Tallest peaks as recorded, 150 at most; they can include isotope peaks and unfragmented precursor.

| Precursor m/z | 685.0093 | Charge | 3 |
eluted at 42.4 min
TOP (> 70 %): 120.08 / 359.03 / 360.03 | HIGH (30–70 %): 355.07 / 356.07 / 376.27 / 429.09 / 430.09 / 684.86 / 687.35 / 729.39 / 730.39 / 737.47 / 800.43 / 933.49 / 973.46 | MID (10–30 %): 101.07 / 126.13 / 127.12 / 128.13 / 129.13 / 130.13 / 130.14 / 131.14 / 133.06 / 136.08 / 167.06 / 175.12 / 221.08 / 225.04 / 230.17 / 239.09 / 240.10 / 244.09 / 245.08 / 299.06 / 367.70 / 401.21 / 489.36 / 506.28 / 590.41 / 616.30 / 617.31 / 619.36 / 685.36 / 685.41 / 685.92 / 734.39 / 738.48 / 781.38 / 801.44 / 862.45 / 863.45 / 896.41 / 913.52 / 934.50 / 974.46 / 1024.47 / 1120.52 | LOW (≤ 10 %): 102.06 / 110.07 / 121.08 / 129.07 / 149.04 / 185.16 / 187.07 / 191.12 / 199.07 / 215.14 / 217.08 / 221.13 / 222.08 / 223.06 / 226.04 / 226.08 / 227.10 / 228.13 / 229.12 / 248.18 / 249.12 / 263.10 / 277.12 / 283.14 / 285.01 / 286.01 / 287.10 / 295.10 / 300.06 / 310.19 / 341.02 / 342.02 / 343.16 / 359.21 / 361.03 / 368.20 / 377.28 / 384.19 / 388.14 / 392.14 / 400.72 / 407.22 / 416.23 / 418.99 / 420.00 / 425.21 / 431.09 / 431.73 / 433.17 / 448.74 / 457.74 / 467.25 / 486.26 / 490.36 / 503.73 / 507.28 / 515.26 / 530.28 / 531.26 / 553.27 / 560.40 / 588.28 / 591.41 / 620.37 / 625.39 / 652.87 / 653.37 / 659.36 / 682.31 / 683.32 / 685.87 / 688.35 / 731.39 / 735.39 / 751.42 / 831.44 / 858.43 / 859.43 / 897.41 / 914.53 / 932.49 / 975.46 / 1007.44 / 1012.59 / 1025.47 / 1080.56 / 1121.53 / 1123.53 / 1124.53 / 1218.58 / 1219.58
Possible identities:
* (tmt)-EFIDQAFNEITDPER, 0.85
* (tmt)-EFIDQAFNEITNPER with an M+1 precursor, 0.10
The evidence is split between these peptides.
PTMs: a TMT 6/10/11-plex tag on the N-terminus
Elemental formula: C88[13C]4H138N21[15N]O31
Calculated mass: 2052.0003 Da
Error: +2.8 ppm
Explained intensity: 28%
Backbone bonds with an ion: 9 of 14
From protein: Methyl-accepting chemotaxis protein (DQK91_20695, A0A6P1ZER4)
Protein positions: 87-101
Precursor neutral mass: 2052.006 Da
Fragment annotation (first sequence):
* 101.07 = imm. Q
* 102.06 = imm. E
* 120.08 = imm. F
* 121.08 = imm. F 13C
* 126.13 = reporter
* 127.12 = reporter
* 128.13 = reporter
* 129.13 = reporter
* 130.13 = reporter
* 130.14 = reporter
* 131.14 = reporter
* 175.12 = y1
* 230.17 = cleaved tag
* 359.21 = b1
* 384.19 = y3-NH3
* 401.21 = y3
* 506.28 = b2
* 507.28 = b2 13C
* 619.36 = b3
* 620.37 = b3 13C
* 734.39 = b4
* 735.39 = b4 13C
* 862.45 = b5
* 863.45 = b5 13C
* 933.49 = b6
* 934.50 = b6 13C
* 973.46 = y8
* 974.46 = y8 13C
* 975.46 = y8 13C2
* 1080.56 = b7
* 1120.52 = y9
* 1121.53 = y9 13C
Further peaks fit a co-eluting peptide: (tmt)-NDASITTGGDGVFTLK(tmt), 3+, precursor 685.38. Ions: y1 376.27, y2 489.36, b3 530.28, y3 590.41, b4 617.31, b5 730.39, y4 737.47, b6 831.44, b7 932.49, b11 1218.58

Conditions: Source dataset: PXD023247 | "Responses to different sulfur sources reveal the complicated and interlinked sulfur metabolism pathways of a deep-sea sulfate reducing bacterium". The sample was prepared from Oceanidesulfovibrio marinus. Recorded for this sample: run type: fraction series; strain: CS1; material: cells. The protease used was trypsin. Note that the data were acquired on Q Exactive Plus with HCD fragmentation.